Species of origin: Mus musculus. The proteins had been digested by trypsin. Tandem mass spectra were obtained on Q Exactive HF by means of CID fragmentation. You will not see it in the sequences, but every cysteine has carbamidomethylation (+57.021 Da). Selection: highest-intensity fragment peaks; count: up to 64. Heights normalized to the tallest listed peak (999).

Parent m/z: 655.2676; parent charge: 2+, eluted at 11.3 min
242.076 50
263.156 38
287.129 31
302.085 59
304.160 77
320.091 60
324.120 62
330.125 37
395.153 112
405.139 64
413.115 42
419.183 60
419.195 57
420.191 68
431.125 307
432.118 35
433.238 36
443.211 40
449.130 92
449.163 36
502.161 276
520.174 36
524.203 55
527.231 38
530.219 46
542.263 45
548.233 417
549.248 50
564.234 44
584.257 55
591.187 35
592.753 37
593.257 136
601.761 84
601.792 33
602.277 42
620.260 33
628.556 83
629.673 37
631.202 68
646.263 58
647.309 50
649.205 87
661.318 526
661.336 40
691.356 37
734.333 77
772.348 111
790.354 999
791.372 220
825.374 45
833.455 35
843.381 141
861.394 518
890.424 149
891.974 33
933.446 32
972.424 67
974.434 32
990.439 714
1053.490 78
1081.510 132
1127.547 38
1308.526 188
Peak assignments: y2 +ER 304.16 | y3 +D 419.18 | y4 +E 548.23 | y5 +L 661.32 | y6 +E 790.35 | y7 +A 861.39 | y8 +E 990.44 | b2 +[Carbamyl]-EM[Oxidation] 320.09 | b3 +E 449.13 | b4 +A 520.17 | b5 +E 649.21 | y2-17 287.13 | y4-18 530.22 | y6-18 772.35 | y7-18 843.38 | y8-18 972.42 | b2-18 302.09 | b3-18 431.13 | b4-18 502.16 | b5-18 631.20 | prec-18^2 646.26 | internal EAEL 443.21
Best candidate: [Carbamyl]-EM[Oxidation]EAELEDER, 70%
Observed mass: 1308.521 Da